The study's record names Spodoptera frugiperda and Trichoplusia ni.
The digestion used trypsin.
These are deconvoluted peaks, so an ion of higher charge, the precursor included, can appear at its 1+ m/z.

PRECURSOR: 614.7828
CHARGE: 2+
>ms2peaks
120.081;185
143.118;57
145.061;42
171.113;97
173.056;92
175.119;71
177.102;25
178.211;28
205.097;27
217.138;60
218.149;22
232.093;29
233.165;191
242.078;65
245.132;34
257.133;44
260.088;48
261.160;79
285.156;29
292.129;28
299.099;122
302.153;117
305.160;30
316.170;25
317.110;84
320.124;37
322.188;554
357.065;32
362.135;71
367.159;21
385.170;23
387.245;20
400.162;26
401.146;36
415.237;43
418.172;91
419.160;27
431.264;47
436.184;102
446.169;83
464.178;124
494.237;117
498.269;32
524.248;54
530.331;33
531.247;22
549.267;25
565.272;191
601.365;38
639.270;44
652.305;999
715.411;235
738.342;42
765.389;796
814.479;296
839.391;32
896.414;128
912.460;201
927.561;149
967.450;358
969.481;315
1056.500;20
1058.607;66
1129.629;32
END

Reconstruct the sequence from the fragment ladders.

In neutral form, the 2+ precursor at m/z 614.7828 has a mass of 1227.551 Da.

y series, C-terminal residue first, counted from water plus a proton (19.018):
y1 175.119: +156.101 = R
y2 322.188: +147.069 = F
y4 494.237: +172.049 = a gap that fits D + G (order open)
y5 565.272: +71.035 = A
y6 652.305: +87.033 = S
y7 765.389: +113.084 = L/I
y8 912.460: +147.071 = F
y9 969.481: +57.021 = G
Remaining mass between the last y ion and MH+: 259.08 = a gap, left open

The b series goes from the N-terminus, and its starting value is a proton (1.007):
b2 173.056: +172.049 = a gap that fits D + G (order open)
b3 260.088: +87.032 = S
b4 317.110: +57.022 = G
b5 464.178: +147.068 = F

Together the steps give [gap 172.049]SGFLSA[gap 172.049]FR, with each open stretch written as its mass. L is written for L/I.

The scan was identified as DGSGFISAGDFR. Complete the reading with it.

Gap 172.049 -> DG (172.048)
Gap 172.049 -> GD (172.048)
Calculated mass 1227.552 Da; observed 1227.551 Da.

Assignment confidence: secure, 99%
Ions assigned:
| m/z | ion |
|---|---|
| 120.08 | Imm-F |
| 145.06 | a2 |
| 173.06 | b2 |
| 175.12 | y1 |
| 177.10 | internal-GF-CO |
| 205.10 | internal-GF |
| 232.09 | a3 |
| 233.17 | internal-FI-CO |
| 242.08 | b3-H2O |
| 260.09 | b3 |
| 261.16 | internal-FI |
| 292.13 | internal-SGF |
| 299.10 | b4-H2O |
| 305.16 | y2-NH3 |
| 317.11 | b4 |
| 320.12 | internal-GDF |
| 322.19 | y2 |
| 436.18 | a5 |
| 446.17 | b5-H2O |
| 464.18 | b5 |
| 494.24 | y4 |
| 565.27 | y5 |
| 652.31 | y6 |
| 765.39 | y7 |
| 912.46 | y8 |
| 969.48 | y9 |